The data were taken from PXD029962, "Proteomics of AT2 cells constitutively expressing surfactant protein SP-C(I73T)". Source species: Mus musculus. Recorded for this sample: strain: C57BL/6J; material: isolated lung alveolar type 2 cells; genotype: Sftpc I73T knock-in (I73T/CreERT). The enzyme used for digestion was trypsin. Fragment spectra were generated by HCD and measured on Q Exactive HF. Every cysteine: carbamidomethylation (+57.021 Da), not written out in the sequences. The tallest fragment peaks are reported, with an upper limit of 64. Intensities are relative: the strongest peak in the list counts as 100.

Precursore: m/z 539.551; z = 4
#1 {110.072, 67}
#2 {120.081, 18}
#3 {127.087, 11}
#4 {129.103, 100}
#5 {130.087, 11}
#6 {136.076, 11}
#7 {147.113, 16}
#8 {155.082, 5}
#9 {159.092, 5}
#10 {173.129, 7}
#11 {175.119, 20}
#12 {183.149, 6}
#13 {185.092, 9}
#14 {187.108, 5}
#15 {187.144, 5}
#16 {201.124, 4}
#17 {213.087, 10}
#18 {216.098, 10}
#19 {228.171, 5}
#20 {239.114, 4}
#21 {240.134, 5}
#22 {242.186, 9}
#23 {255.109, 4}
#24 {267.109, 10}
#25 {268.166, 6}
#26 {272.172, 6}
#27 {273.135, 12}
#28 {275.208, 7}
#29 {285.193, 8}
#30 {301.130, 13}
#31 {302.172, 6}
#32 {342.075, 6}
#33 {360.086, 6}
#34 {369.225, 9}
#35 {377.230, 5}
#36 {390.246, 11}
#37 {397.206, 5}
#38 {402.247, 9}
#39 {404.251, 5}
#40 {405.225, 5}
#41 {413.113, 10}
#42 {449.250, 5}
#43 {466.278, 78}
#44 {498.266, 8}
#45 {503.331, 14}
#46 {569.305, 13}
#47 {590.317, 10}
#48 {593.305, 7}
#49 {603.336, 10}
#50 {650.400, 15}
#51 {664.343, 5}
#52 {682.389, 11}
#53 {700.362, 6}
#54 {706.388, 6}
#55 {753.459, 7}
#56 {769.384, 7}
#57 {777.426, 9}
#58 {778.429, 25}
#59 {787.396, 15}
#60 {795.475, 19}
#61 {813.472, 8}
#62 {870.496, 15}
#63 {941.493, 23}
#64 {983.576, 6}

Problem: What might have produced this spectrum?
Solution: KLASQGDSIGSQLGPIHPPPR (0.90)

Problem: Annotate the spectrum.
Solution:
* 110.07 = H immonium
* 175.12 = y1
* 242.19 = b2
* 268.17 = internal LGP
* 272.17 = y2
* 302.17 = y5^2
* 369.23 = y3
* 405.23 = internal GPIH
* 449.25 = y4-NH3
* 466.28 = y4
* 603.34 = y5
* 700.36 = b7
* 769.38 = b8-H2O
* 787.40 = b8
* 813.47 = y7
* 870.50 = y8
* 983.58 = y9

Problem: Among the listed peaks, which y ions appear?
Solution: y1, y2, y3, y4, y5, y7, y8 and y9.

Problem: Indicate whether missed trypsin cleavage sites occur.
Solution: 1 altogether: after K1.